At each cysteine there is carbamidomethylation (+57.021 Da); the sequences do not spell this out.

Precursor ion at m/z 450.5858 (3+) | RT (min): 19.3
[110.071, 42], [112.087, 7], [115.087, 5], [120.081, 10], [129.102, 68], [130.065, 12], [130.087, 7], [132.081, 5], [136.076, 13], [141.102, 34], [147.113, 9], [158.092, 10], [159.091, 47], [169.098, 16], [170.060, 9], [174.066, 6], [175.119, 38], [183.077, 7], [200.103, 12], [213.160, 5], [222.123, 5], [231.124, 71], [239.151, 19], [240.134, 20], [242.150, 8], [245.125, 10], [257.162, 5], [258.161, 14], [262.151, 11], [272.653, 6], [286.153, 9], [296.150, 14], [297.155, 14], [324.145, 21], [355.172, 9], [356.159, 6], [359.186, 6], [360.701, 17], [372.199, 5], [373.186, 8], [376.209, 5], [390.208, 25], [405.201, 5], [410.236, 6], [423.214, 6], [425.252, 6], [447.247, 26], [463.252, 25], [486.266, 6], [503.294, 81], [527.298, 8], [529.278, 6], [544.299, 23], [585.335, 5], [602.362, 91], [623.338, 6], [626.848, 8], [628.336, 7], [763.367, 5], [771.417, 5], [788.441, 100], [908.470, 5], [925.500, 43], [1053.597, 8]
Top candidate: PAQKHWVLQSR
Reliability: very high, 99%
Formula: C61H96N20O15; Monoisotopic mass: 1348.7364 Da; Error: -0.6 ppm; Intensity explained: 68%; Bonds covered: 10 of 10
Peak identities:
mz,ion
110.071,Imm-H
112.087,Imm-R-NH3
141.102,a2
158.092,y1-NH3
159.091,Imm-W
169.098,b2
175.119,y1
200.103,int(AQ)
213.160,int(VL)
242.150,int(LQ)
245.125,y2-NH3
257.162,int(QK)
258.161,int(WV-CO)
262.151,y2
272.653,b5-H2O++
286.153,int(WV)
296.150,int(HW-CO)
297.155,b3
324.145,int(HW)
372.199,y3-H2O
373.186,y3-NH3
390.208,y3
423.214,int(HWV)
425.252,b4
463.252,y7++
486.266,y4-NH3
503.294,y4
527.298,y8++
544.299,b5-H2O
585.335,y5-NH3
602.362,y5
626.848,y10++
771.417,y6-NH3
788.441,y6
908.470,y7-NH3
925.500,y7
1053.597,y8

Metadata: Sample details: run type: standard. The fragments were produced by HCD. Origin: chemical peptide synthesis.